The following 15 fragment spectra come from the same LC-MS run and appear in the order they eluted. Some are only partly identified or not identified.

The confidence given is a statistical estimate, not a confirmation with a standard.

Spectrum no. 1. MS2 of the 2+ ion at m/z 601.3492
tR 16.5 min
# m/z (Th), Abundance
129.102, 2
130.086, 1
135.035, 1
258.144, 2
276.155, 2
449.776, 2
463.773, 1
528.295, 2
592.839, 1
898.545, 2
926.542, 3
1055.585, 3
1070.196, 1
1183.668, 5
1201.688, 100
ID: KELRVATQEK (confidence 85%)
Modifications: none | Calculated monoisotopic mass: 1200.6826 Da | Organism: Homo sapiens
Peak labels:
mz,ion
129.102,y1-H2O
130.086,y1-NH3
258.144,b2
276.155,y2
463.773,b8²⁺
528.295,b9²⁺
592.839,p-NH3²⁺
898.545,a8
926.542,b8
1055.585,b9
1201.688,p

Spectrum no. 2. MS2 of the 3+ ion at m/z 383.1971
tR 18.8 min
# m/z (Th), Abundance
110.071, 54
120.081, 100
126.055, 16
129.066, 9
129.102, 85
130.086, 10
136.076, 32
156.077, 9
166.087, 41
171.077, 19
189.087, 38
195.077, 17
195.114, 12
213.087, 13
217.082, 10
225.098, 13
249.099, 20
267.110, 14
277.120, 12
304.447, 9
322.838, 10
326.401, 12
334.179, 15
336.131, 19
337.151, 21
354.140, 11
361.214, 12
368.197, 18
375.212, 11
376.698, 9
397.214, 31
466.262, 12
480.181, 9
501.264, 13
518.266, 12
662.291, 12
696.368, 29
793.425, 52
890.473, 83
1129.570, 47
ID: not identified

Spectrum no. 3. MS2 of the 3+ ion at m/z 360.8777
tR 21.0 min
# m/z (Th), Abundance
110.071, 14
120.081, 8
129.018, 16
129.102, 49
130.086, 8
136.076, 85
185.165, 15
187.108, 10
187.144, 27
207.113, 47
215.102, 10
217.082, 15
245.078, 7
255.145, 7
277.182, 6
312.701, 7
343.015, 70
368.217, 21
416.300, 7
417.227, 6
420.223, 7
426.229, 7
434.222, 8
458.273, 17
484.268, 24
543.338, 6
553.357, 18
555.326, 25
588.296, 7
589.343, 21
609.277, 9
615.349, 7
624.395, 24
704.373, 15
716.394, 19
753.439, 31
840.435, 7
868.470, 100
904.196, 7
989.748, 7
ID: IVDEAHRLK (confidence 75%); else IVDEAHRIK (confidence 20%)
Peak labels under the best match:
mz,ion
110.071,imm. H
129.102,y1-H2O
130.086,y1-NH3
185.165,a2
277.182,y4²⁺
312.701,y5²⁺
368.217,y6-H2O²⁺
416.300,y3
484.268,y8²⁺
553.357,y4
624.395,y5
753.439,y6
868.470,y7

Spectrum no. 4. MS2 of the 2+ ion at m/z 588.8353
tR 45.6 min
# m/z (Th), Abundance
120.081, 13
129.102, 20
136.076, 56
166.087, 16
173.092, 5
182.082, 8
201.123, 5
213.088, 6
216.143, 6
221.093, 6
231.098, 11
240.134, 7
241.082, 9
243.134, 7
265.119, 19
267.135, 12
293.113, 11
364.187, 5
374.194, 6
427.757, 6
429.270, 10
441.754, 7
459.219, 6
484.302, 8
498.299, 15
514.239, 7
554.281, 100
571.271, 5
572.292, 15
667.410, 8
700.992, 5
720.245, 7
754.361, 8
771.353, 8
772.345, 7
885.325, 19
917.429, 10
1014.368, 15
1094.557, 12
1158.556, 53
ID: unidentified

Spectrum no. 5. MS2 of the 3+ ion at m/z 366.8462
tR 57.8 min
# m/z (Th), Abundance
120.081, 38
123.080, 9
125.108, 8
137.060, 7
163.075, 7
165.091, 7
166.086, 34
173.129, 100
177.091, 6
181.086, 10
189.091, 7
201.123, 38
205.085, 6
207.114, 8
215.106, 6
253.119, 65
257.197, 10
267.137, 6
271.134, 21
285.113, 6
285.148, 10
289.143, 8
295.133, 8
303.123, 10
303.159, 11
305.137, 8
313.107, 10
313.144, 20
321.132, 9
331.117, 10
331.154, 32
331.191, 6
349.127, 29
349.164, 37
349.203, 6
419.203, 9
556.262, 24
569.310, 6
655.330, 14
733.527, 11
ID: LSQDVM(ox)RSF (confidence 75%)
Peak labels:
mz,ion
120.081,imm. F
166.086,y1
173.129,a2
201.123,b2
253.119,y2
655.330,y5

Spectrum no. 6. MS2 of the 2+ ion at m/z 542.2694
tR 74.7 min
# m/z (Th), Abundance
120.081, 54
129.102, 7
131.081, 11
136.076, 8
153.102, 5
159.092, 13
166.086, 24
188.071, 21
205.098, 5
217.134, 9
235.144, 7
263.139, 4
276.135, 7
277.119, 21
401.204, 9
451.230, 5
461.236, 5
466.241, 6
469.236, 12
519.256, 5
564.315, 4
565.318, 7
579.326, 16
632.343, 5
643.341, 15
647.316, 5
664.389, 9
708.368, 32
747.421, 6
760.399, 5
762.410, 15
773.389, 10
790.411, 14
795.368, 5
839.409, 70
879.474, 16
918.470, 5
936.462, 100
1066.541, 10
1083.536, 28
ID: FPMEIRQY (confidence 98%)
Modifications: none | Calculated monoisotopic mass: 1082.5219 Da | Organism: Homo sapiens
Peak labels:
mz,ion
120.081,imm. F
136.076,imm. Y
217.134,a2
466.241,y3
579.326,y4
708.368,y5
839.409,y6
936.462,y7
1083.536,p

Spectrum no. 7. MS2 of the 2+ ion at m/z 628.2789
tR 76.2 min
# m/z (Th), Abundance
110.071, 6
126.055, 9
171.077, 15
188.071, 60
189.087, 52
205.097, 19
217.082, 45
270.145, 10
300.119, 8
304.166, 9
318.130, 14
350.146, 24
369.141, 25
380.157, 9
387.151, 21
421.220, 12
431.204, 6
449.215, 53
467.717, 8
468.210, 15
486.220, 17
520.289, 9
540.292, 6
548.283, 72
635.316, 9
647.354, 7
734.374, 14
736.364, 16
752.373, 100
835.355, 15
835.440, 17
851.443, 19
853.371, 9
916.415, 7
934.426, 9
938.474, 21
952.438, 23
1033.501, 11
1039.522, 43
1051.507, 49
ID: SESTDSSIPWF (confidence 75%)
Peak labels:
mz,ion
189.087,a2
217.082,b2
387.151,b4-H2O
449.215,y3
736.364,y6
934.426,y8-H2O
952.438,y8
Apparently also in the isolation window: SETSVPDHVVW (2+, m/z 628.30): y1 205.097, y2 304.166, b3 318.130, y4 540.292, y6 752.373, y7 851.443, b8 853.371, y8 938.474, y9 1039.522, b10 1051.507

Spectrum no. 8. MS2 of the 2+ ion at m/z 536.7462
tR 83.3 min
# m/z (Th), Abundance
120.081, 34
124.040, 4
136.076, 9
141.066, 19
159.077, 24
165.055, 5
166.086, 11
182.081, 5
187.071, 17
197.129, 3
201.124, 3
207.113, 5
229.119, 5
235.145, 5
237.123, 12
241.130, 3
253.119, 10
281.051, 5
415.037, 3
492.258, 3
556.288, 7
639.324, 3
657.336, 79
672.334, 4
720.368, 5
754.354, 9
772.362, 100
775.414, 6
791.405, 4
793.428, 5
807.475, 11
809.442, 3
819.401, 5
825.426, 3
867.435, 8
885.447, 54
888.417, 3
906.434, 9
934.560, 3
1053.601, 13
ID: no peptide assigned
Seems to contain ions of: GEIDTRFSF (2+, m/z 536.26): y1 166.086, b2 187.071, y2 253.119, y4 556.288, y5 657.336, b6 672.334, y6 772.362, b7 819.401, y7 885.447, b8 906.434

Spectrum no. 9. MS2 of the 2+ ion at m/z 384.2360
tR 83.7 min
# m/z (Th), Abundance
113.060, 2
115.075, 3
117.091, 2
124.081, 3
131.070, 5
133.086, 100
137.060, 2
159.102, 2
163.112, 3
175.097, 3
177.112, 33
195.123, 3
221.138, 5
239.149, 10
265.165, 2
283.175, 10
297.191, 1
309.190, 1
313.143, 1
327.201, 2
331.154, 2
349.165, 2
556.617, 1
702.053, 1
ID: no reliable match

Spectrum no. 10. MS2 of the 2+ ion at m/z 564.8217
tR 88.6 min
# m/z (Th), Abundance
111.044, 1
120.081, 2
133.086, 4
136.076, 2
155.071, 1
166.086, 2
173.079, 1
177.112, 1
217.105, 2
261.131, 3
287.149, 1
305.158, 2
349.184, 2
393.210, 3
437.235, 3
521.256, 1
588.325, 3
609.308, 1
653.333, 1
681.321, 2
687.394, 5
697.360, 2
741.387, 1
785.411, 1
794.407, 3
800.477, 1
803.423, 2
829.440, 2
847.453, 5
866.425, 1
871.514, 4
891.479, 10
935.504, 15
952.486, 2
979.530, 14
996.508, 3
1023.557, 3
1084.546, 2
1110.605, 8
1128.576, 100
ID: unknown

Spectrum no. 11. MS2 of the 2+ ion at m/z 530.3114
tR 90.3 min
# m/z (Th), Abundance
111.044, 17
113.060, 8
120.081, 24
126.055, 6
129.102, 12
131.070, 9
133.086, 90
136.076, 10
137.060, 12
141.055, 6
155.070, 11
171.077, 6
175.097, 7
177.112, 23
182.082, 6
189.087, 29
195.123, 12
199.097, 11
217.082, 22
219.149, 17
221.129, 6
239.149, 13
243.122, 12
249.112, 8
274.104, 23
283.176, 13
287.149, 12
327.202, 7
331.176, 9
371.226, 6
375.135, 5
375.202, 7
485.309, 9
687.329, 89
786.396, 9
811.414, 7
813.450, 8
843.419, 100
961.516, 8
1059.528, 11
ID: unidentified

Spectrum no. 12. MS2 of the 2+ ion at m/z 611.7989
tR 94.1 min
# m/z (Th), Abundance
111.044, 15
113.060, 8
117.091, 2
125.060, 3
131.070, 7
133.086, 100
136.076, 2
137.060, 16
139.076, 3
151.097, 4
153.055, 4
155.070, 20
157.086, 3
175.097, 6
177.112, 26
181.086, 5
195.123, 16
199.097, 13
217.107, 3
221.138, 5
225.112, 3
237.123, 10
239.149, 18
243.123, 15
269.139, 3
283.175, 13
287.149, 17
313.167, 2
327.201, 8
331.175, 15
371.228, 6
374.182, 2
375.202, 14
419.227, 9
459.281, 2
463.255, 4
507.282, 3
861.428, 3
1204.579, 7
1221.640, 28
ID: not identified

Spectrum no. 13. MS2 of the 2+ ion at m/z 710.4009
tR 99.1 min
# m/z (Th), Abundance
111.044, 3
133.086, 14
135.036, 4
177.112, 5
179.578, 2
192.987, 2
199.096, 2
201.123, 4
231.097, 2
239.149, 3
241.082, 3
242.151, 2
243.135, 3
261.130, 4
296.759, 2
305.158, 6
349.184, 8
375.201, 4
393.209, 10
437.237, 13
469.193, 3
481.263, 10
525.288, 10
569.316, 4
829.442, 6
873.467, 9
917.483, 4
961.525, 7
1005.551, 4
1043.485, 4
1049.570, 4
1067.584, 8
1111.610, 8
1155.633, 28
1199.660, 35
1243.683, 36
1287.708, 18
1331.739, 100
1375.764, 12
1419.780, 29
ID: unidentified

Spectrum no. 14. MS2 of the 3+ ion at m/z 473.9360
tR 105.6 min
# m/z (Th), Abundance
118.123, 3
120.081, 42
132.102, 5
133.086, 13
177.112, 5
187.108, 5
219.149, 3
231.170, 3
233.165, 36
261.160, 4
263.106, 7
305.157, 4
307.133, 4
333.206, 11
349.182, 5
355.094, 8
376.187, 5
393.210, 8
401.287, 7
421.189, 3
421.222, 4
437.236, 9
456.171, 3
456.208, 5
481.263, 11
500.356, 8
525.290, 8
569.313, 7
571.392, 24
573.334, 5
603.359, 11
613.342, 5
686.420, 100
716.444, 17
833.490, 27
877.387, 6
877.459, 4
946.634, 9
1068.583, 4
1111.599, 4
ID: not identified

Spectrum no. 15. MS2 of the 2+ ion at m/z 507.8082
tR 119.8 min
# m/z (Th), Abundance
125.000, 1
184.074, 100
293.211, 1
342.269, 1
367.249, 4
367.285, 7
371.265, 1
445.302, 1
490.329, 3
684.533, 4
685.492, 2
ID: none found

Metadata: Organism(s): Homo sapiens. These are peptides measured without any protease digest. Data were collected on Orbitrap Ascend.